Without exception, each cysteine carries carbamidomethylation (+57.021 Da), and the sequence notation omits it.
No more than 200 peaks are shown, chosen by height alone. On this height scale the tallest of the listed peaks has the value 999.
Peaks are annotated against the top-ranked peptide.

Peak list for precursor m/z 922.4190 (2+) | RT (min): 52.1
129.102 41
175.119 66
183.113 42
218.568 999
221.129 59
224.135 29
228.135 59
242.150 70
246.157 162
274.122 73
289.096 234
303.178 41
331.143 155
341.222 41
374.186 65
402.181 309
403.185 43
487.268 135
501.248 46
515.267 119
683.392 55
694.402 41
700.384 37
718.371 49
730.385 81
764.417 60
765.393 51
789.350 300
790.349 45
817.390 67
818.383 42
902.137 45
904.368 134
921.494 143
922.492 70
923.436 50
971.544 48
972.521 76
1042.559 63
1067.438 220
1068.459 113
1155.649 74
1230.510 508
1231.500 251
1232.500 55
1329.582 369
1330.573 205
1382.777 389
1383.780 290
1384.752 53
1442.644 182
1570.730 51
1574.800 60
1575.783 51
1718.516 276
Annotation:
175.119 → y1 +R
246.157 → y2 +A
789.350 → y7
904.368 → y8 +D
1067.438 → y9 +Y
1230.510 → y10 +Y
1329.582 → y11 +V
1442.644 → y12 +I
1570.730 → y14 +GA
274.122 → b2 +LC
331.143 → b3 +G
402.181 → b4 +A
515.267 → b5 +I
374.186 → a4
487.268 → a5
242.150 → GAI internal
289.096 → CGA internal
403.185 → b4 iso1
790.349 → y7 iso1
Sequence: LCGAIVYYDGQQDDAR
Confidence in the match: 0.99
Competing matches: none in contention
Molecular formula: C78H118N22O28S; Theoretical neutral mass: 1842.8207 Da; Explained intensity: 44%; Bonds covered: 10 of 15; From protein: Glycerol-3-phosphate dehydrogenase (Gpo1, Q7K569); Location: 206-221; Species: Drosophila melanogaster; Neutral mass: 1842.823 Da; Residues whose order the peaks leave open: L1-C2, G10-D14

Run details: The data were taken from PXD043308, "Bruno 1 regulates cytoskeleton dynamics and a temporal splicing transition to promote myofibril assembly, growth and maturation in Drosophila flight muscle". Biological source: Drosophila melanogaster. Experimental condition: material: flight muscle. Digestion: trypsin. Acquisition details: instrument Q Exactive HF, fragmentation HCD.